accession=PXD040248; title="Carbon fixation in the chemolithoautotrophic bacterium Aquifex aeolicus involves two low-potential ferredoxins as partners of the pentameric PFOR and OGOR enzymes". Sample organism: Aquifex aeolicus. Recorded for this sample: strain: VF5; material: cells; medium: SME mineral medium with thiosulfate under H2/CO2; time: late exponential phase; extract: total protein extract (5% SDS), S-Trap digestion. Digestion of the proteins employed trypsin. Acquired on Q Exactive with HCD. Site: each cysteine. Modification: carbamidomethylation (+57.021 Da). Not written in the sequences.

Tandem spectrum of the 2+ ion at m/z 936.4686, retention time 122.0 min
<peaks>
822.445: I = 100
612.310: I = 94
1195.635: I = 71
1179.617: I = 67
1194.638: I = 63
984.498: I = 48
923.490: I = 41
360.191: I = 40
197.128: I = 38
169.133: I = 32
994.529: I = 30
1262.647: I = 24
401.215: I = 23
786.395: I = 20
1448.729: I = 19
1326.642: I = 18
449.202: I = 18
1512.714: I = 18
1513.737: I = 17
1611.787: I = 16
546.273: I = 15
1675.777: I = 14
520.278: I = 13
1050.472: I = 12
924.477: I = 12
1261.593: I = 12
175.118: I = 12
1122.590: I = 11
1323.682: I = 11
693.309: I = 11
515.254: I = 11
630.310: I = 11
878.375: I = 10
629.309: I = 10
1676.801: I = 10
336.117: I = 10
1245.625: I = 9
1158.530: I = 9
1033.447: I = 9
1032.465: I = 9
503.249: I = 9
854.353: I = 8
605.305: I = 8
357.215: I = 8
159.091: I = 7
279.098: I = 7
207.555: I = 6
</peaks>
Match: PVYWM[Oxidation]GQATPIPNPER
Certainty: probable, 90%
Precursor mass error: +10.2 ppm | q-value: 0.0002 | Protein match: Isocitrate dehydrogenase [NADP] (icd, O67480) | Residues: 140-155 | Organism: Aquifex aeolicus | Measured neutral mass: 1870.923 Da | Residues whose order the peaks leave open: P1-V2, P10-I11, P14-E15
Annotated peaks:
* 175.118 = y1
* 401.215 = y3
* 515.254 = y4
* 612.310 = y5
* 822.445 = y7
* 923.490 = y8
* 994.529 = y9
* 1122.590 = y10
* 1179.617 = y11
* 1326.642 = y12
* 1512.714 = y13
* 1675.777 = y14
* 197.128 = b2
* 360.191 = b3
* 546.273 = b4
* 693.309 = b5
* 878.375 = b7
* 1050.472 = b9
* 1262.647 = y12-CH4SO
* 1448.729 = y13-CH4SO
* 1611.787 = y14-CH4SO
* 629.309 = b5-CH4SO
* 1032.465 = b9-H2O
* 1033.447 = b9-NH3
* 169.133 = a2
* 159.091 = imm W